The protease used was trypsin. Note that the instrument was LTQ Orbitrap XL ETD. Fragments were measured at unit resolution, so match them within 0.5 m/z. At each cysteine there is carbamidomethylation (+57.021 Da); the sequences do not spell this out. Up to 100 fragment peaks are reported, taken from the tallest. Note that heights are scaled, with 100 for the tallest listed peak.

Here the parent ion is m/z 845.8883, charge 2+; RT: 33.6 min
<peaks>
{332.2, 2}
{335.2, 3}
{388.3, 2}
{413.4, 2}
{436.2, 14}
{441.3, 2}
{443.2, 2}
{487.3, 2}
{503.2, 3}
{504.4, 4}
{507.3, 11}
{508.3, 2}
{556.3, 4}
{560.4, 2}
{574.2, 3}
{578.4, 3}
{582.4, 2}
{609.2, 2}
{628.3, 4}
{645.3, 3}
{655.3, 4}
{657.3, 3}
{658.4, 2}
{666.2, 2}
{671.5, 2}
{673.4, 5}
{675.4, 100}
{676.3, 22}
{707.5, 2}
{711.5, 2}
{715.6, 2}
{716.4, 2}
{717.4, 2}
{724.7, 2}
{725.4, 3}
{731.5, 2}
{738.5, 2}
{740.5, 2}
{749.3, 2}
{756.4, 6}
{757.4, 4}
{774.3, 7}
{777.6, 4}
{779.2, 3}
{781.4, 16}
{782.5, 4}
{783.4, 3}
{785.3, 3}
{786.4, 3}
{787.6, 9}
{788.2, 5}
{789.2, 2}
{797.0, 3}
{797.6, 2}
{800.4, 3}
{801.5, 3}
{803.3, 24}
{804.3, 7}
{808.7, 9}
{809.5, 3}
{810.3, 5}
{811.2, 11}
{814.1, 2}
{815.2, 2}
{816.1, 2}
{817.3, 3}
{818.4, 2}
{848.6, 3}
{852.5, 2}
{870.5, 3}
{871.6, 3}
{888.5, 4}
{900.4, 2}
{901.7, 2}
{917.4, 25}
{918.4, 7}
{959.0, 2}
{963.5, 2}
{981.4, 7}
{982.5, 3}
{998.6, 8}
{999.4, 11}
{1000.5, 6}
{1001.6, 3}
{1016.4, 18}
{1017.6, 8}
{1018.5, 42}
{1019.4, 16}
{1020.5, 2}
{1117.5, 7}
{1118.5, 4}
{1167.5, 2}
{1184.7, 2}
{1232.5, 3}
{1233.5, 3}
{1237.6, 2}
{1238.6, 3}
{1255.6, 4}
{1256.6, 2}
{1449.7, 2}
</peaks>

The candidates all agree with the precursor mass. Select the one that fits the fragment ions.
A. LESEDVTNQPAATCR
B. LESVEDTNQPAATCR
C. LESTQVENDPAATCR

Candidate A.

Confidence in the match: 0.99
Explained peaks: 335.2 [y_2], 436.2 [y_3], 507.3 [y_4], 578.4 [y_5], 675.4 [y_6], 803.3 [y_7], 917.4 [y_8], 1018.5 [y_9], 1117.5 [y_10], 1232.5 [y_11], 574.2 [b_5], 673.4 [b_6], 774.3 [b_7], 888.5 [b_8], 1016.4 [b_9], 1184.7 [b_11], 1255.6 [b_12], 657.3 [y_6-H2O], 785.3 [y_7-H2O], 786.4 [y_7-NH3], 900.4 [y_8-NH3], 556.3 [b_5-H2O], 655.3 [b_6-H2O], 756.4 [b_7-H2O], 999.4 [b_9-NH3], 1167.5 [b_11-NH3], 1237.6 [b_12-H2O], 1238.6 [b_12-NH3], 645.3 [a_6], 508.3 [y_4 iso1], 676.3 [y_6 iso1], 804.3 [y_7 iso1], 918.4 [y_8 iso1], 1017.6 [b_9 iso1], 1019.4 [y_9 iso1], 1118.5 [y_10 iso1], 1256.6 [b_12 iso1]